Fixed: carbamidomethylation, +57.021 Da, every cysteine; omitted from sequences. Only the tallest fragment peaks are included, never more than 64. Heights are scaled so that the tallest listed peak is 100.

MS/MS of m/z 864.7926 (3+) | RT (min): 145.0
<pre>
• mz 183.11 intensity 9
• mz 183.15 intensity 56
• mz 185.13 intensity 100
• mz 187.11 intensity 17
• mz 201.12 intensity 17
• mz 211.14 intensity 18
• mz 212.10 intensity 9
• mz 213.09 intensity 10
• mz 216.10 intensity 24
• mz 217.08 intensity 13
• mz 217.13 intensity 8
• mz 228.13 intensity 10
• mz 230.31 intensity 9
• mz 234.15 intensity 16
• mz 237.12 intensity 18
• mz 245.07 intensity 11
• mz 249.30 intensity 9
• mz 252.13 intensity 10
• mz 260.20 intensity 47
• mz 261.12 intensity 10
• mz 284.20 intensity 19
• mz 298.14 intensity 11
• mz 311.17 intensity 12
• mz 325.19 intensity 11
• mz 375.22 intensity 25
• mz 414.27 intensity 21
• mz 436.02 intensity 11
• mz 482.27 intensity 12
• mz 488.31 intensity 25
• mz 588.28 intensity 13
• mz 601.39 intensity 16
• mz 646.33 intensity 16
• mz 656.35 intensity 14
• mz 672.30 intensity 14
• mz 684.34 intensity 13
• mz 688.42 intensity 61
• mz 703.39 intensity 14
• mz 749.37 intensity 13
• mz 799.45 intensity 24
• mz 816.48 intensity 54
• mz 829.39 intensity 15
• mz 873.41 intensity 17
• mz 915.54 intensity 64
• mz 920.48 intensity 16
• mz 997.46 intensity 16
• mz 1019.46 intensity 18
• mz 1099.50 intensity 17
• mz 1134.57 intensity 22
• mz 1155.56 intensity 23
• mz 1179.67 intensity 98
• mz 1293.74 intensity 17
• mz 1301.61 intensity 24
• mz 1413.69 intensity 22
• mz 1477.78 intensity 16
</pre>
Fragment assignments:
260.20,y2
375.22,y3
488.31,y4
601.39,y5
688.42,y6
816.48,y7
915.54,y8
1179.67,y10
185.13,b2
284.20,b3
1413.69,b14
799.45,y7-NH3
482.27,b5-H2O
183.11,internal SL-H2O
187.11,internal VS
201.12,internal SL
216.10,internal QS
217.08,internal SE
228.13,internal VQ
245.07,internal ED
ID: AIVSEEGEDGKNAITYVQSLLDLK
Confidence: 0.90
Modifications: none
Theoretical neutral mass: 2591.3330 Da
Species: Mytilus edulis
Measured neutral mass: 2591.356 Da

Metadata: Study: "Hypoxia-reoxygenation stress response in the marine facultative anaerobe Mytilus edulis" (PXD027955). Sample from Mytilus edulis. Sample details: material: digestive gland mitochondria; extract: phosphoprotein enrichment; treatment: hypoxia-reoxygenation (10 min anoxia, 15 min reoxygenation). The protease used was trypsin. Instrument = Q Exactive.